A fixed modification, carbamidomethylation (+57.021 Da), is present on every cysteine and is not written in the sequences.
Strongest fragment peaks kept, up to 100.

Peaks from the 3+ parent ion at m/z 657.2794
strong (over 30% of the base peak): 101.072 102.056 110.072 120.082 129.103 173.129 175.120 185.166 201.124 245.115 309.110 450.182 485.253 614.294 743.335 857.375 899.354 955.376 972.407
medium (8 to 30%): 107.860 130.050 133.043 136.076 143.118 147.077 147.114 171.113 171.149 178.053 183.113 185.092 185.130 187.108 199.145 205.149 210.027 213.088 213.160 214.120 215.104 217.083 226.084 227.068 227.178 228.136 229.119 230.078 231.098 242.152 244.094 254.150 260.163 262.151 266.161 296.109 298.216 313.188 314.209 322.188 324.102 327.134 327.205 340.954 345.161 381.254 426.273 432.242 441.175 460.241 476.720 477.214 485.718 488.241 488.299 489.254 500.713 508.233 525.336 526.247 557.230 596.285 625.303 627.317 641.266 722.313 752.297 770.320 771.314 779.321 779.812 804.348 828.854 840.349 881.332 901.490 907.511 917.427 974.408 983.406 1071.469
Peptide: HKMEDEEVDNEEYFR [firm]
PTMs: none | Calculated mass: 1968.8160 Da | Mass error: +0.2 ppm | Share of listed intensity explained: 38% | Bond coverage: 12 of 14 | Source protein: Peptidase C14 caspase domain-containing protein (AXG93_237s1000, A0A176VKF0) | Position in protein: 261-275 | Taxon: Marchantia polymorpha | Measured neutral mass: 1968.816 Da | Residues the ladder does not order: H1-K2, M3-E4
Peak assignments: 175.120 = y1 +R, 322.188 = y2 +F, 485.253 = y3 +Y, 614.294 = y4 +E, 743.335 = y5 +E, 857.375 = y6 +N, 972.407 = y7 +D, 1071.469 = y8 +V, 266.161 = b2 +HK, 526.247 = b4 +ME, 641.266 = b5 +D, 770.320 = b6 +E, 899.354 = b7 +E, 450.182 = b7^2, 557.230 = b9^2 +VD, 596.285 = y4-H2O, 840.349 = y6-NH3, 955.376 = y7-NH3, 508.233 = b4-H2O, 752.297 = b6-H2O, 881.332 = b7-H2O, 441.175 = b7-H2O^2, 102.056 = E immonium, 110.072 = H immonium, 120.082 = F immonium, 136.076 = Y immonium

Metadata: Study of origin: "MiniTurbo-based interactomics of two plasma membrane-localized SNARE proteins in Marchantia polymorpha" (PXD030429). Origin (species): Marchantia polymorpha. The proteins had been digested by trypsin. Acquisition: HCD on Q Exactive.